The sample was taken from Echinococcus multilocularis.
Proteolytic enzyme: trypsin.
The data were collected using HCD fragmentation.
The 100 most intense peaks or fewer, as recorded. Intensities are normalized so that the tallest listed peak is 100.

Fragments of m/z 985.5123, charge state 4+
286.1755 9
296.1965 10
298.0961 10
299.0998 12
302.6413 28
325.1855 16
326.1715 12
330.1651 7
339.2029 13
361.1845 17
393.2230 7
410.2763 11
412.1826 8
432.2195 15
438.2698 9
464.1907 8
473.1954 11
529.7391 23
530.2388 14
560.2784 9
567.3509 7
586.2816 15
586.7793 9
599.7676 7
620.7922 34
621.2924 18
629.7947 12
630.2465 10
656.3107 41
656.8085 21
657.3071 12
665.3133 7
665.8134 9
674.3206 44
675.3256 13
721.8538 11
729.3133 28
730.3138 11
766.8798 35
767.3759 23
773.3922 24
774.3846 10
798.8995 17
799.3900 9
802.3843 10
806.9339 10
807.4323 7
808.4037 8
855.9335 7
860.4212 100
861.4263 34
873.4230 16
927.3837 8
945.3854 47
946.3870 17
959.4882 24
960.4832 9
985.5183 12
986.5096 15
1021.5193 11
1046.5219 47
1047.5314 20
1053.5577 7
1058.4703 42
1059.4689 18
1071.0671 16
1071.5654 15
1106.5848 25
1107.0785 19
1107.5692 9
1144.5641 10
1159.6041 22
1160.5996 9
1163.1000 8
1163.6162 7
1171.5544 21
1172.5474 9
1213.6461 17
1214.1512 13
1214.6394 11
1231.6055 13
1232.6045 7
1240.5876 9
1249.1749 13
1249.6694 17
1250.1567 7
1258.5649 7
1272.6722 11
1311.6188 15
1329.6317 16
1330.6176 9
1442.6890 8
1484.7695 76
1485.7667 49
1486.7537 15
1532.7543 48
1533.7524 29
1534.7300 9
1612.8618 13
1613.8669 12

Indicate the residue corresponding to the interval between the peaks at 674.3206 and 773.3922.
The two peaks differ by 99.0716; this matches valine (V), residue mass 99.0684.

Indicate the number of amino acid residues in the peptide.
Length: 37 residues.

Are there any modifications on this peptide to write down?
Yes, this peptide has carbamidomethylation on C1.

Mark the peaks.
y3 +GER (361.1845); y4 +A (432.2195); y5 +Q (560.2784); y6 +N (674.3206); y7 +V (773.3922); y8 +S (860.4212); y9 +V (959.4882); y10 +S (1046.5219); y11 +L (1159.6041); y14 +PDI (1484.7695); y15 +K (1612.8618); y15^2+ (806.9339); y19^2+ (1021.5193); y20^2+ +V (1071.0671); y21^2+ +A (1106.5848); y23^2+ +TL (1213.6461); y24^2+ +A (1249.1749); b2 +C[+57.0215]H (298.0961); b5 +GFQ (630.2465); b6 +V (729.3133); b8 +SE (945.3854); b8^2+ (473.1954); b9 +L (1058.4703); b9^2+ (529.7391); b10 +L (1171.5544); b10^2+ (586.2816); b11^2+ +S (629.7947); b12 +A (1329.6317); b12^2+ (665.3133); b13^2+ +I (721.8538); y6-H2O (656.3107); b8-H2O (927.3837); b8-H2O^2+ (464.1907); b11-H2O (1240.5876); b11-H2O^2+ (620.7922); b12-H2O (1311.6188); b15-H2O^2+ (798.8995); b15-NH3^2+ (799.3900); b16-NH3^2+ (855.9335); IAT internal (286.1755); PDI internal (326.1715); SEL internal (330.1651); b9^2+ M+1 (530.2388); b10^2+ M+1 (586.7793); b11-H2O^2+ M+1 (621.2924); b12^2+ M+1 (665.8134); y6 M+1 (675.3256); b6 M+1 (730.3138); y15^2+ M+1 (807.4323); y8 M+1 (861.4263); b8 M+1 (946.3870); y9 M+1 (960.4832); y10 M+1 (1047.5314); b9 M+1 (1059.4689); y20^2+ M+1 (1071.5654); y21^2+ M+1 (1107.0785); y11 M+1 (1160.5996); y23^2+ M+1 (1214.1512); y24^2+ M+1 (1249.6694); y14 M+1 (1485.7667); y15 M+1 (1613.8669)

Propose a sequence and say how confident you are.
C[+57.0215]HGFQVSELLSAIATLAVNDSIKPDILSVSVNQAGER, very high, 99%

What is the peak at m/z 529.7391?
The ion observed at m/z 529.7391 is b9^2+. It represents the first 9 residues (CHGFQVSEL), charge 2+.

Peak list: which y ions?
y3, y4, y5, y6, y7, y8, y9, y10, y11, y14, y15, y19, y20, y21, y23 and y24.